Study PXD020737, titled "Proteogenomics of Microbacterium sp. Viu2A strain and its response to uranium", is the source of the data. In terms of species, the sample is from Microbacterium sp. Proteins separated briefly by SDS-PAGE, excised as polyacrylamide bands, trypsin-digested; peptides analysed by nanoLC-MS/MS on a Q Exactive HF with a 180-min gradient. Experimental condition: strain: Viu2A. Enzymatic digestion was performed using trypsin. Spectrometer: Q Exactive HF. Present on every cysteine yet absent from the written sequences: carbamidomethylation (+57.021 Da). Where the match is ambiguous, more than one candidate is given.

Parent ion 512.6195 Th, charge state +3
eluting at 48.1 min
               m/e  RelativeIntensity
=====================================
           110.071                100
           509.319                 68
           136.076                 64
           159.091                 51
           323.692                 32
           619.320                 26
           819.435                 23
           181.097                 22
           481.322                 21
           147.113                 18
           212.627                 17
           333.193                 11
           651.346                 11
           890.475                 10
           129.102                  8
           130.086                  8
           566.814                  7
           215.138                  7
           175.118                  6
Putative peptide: RIPAAHASLSAGAWK
P(correct): 99%
Other contenders: none
PTMs: none; Calculated monoisotopic mass: 1534.8368 Da; Matched intensity: 76%; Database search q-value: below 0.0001; Observed mass: 1534.837 Da; Stretches of unproven order: R1-A5, S8-L9, S10-G12
Peak assignments: immonium H 110.071, y1-18 129.102, y1-17 130.086, y1 147.113, immonium W 159.091, b3-18^2 175.118, b6^2 323.692, y2 333.193, a5 481.322, b5 509.319, b12^2 566.814, y6 619.320, y8 819.435, y9 890.475